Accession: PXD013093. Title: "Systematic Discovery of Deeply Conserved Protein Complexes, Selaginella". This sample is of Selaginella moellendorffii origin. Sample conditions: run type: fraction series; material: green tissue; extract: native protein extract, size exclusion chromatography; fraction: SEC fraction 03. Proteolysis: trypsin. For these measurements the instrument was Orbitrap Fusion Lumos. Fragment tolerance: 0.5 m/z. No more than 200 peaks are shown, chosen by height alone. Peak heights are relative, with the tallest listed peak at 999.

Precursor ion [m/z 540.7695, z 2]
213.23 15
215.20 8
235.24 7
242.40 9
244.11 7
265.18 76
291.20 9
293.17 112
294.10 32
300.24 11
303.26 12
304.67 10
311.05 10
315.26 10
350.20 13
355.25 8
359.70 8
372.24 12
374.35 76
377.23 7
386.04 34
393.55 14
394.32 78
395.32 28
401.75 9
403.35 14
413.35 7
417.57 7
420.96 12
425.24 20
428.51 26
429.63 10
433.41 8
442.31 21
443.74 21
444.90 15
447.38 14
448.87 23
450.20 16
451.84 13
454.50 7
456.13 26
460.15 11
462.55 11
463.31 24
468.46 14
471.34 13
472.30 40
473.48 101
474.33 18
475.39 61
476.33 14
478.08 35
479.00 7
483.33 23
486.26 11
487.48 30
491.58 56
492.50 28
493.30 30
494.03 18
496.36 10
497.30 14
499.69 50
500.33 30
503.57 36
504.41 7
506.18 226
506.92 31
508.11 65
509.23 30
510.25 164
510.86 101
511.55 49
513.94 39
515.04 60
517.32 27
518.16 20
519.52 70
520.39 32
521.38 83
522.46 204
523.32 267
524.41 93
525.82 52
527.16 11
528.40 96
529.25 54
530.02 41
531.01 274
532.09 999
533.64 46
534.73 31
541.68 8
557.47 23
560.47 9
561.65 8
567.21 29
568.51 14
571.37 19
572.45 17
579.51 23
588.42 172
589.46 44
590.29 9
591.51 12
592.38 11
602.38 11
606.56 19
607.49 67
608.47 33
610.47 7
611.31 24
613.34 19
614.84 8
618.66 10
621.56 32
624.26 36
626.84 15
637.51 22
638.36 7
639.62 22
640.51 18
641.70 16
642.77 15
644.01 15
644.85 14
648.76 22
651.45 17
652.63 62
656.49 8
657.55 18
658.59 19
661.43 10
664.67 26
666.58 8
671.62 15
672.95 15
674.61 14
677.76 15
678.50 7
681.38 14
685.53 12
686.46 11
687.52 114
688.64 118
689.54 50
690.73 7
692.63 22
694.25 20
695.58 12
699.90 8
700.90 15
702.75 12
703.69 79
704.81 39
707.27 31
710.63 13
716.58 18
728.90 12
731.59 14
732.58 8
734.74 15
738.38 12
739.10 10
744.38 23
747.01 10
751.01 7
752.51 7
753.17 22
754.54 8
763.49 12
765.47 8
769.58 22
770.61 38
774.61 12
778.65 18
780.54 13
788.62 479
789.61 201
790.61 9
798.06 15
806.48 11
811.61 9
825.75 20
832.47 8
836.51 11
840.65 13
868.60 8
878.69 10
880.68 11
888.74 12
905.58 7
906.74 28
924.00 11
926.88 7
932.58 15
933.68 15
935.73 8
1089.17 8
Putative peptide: YETVDVAQR
Posterior probability: 99%
Runners-up: -
Modifications: none
Chemical formula: C46H73N13O17
Matched intensity: 35%
Bond coverage: 5 of 8
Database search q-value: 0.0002
Precursor neutral mass: 1079.524 Da
Peak assignments: [(265.18, "a2"), (293.17, "b2"), (374.35, "y3"), (394.32, "b3"), (395.32, "b3+i"), (473.48, "y4"), (474.33, "y4+i"), (475.39, "b4-H2O"), (476.33, "b4-H2O+i"), (493.30, "b4"), (532.09, "p-H2O²⁺"), (588.42, "y5"), (589.46, "y5+i"), (687.52, "y6"), (770.61, "y7-H2O"), (788.62, "y7"), (789.61, "y7+i")]